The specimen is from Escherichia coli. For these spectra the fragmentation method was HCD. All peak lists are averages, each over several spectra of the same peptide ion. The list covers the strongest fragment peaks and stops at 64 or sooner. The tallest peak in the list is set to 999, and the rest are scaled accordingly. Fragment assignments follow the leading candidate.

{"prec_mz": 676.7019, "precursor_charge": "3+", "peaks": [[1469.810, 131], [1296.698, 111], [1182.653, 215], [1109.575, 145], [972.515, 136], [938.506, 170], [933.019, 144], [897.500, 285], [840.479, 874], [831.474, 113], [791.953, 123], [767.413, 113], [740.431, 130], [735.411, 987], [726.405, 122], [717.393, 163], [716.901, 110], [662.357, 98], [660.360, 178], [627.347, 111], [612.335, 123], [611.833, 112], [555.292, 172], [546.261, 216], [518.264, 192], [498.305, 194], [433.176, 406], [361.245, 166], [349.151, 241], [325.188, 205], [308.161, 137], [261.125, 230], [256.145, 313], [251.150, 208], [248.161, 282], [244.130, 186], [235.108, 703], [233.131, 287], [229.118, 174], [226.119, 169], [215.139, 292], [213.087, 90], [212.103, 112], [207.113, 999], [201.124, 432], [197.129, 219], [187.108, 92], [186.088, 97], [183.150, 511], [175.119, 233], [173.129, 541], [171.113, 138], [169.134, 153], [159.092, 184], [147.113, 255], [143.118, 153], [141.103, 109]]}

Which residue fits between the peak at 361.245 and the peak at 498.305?
A residue mass of 137.059, that of histidine (H), matches the observed gap of 137.060.

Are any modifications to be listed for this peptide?
Modifications to report: none.

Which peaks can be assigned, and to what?
147.11 is y(1) | 248.16 is y(2) | 361.25 is y(3) | 498.31 is y(4) | 627.35 is y(5) | 740.43 is y(6) | 1469.81 is y(12) | 735.41 is y(12)(2+) | 791.95 is y(13)(2+) | 840.48 is y(14)(2+) | 897.50 is y(15)(2+) | 933.02 is y(16)(2+) | 235.11 is b(2) | 349.15 is b(3) | 726.41 is y(12)-H2O(2+) | 831.47 is y(14)-H2O(2+) | 207.11 is a(2) | 186.09 is internal AN | 197.13 is internal LT-H2O | 212.10 is internal NP | 215.14 is internal LT | 251.15 is internal HL | 325.19 is internal NPI

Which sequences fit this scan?
YANPIPSREFILEHLTK
Reliability: 99%

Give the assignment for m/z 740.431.
m/z 740.431 is assigned as y(6), that is, the last 6 residues (LEHLTK), charge 1+.

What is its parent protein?
Ribonuclease R (rnr, P21499), residues 14 to 30.

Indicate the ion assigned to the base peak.
What appears at m/z 207.113 is a(2), namely the first 2 residues (YA), charge 1+, minus CO.